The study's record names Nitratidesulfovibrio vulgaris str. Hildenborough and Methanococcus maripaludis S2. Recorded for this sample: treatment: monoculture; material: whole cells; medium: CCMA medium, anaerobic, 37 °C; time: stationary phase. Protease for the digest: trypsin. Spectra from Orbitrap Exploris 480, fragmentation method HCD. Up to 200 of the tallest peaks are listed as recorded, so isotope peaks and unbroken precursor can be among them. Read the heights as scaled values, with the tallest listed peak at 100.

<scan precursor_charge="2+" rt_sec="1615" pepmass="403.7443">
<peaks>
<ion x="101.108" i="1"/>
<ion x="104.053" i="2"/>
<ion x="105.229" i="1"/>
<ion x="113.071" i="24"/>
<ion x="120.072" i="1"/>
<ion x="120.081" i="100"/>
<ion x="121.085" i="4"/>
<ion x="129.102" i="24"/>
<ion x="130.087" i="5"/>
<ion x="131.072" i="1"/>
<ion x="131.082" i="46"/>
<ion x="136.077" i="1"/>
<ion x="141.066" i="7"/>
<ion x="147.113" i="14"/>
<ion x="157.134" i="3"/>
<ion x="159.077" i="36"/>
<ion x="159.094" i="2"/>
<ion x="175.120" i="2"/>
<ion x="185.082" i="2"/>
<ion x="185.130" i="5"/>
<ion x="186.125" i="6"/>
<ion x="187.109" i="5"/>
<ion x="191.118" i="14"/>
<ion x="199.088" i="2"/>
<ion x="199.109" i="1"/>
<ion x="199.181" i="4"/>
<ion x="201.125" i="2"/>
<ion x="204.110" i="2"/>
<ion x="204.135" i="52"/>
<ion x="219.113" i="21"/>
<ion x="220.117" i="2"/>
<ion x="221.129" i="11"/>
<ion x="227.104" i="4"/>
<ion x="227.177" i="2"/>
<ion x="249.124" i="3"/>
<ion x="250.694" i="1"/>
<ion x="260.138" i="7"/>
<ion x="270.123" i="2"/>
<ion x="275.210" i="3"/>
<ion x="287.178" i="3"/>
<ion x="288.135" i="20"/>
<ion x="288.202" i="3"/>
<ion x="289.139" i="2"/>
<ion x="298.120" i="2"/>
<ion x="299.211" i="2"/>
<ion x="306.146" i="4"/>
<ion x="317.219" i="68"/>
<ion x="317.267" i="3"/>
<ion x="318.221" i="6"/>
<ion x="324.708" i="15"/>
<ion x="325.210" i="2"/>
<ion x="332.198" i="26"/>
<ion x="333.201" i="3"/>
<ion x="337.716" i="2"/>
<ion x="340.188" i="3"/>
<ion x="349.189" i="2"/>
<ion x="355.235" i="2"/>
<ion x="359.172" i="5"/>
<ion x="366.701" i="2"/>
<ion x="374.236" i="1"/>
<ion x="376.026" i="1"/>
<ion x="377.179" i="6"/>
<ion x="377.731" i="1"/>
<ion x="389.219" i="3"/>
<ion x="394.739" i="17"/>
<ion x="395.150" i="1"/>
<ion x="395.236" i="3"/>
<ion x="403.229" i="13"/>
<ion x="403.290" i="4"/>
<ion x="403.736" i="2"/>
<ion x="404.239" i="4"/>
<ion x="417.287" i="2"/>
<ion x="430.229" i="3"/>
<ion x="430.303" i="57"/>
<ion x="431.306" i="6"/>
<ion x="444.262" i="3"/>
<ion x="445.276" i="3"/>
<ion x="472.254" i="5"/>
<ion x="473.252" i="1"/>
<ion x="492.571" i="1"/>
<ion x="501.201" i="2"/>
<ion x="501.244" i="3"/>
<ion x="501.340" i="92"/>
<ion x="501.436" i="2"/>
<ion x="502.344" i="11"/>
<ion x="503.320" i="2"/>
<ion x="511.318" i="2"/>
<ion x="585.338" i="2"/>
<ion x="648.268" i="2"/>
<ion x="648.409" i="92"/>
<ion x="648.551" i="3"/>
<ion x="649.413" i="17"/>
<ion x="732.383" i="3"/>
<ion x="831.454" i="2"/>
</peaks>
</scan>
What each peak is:
ion	m/z
y1 +K	147.113
y2 +G	204.135
y3 +L	317.219
y4 +I	430.303
y5 +A	501.340
y6 +F	648.409
y6++	324.708
b2 +GT	159.077
b3 +F	306.146
b4 +A	377.179
y1-H2O	129.102
y1-NH3	130.087
y2-H2O	186.125
y2-NH3	187.109
y3-H2O	299.211
b2-H2O	141.066
b3-H2O	288.135
b4-H2O	359.172
b5-H2O	472.254
b6-H2O	585.338
a2	131.082
a4	349.189
prec-H2O++	394.739
AI-CO internal	157.134
AI internal	185.130
FA-CO internal	191.118
IL-CO internal	199.181
FA internal	219.113
TF-CO internal	221.129
IL internal	227.177
TF internal	249.124
FAI internal	332.198
AILG internal	355.235
imm K	101.108
imm F	120.081
imm F isotope	121.085
FA internal isotope	220.117
b3-H2O isotope	289.139
y3 isotope	318.221
y6++ isotope	325.210
FAI internal isotope	333.201
prec-H2O++ isotope	395.236
y4 isotope	431.306
y5 isotope	502.344
y6 isotope	649.413
Sequence: GTFAILGK (very strong, 99%)
Mods: none
Mass error: +5.3 ppm
Explained intensity: 85%
Protein: Type 2 DNA topoisomerase 6 subunit A (top6A, Q6LXB5)
Species: Methanococcus maripaludis
Observed mass: 805.474 Da
Stretches of unproven order: G1-T2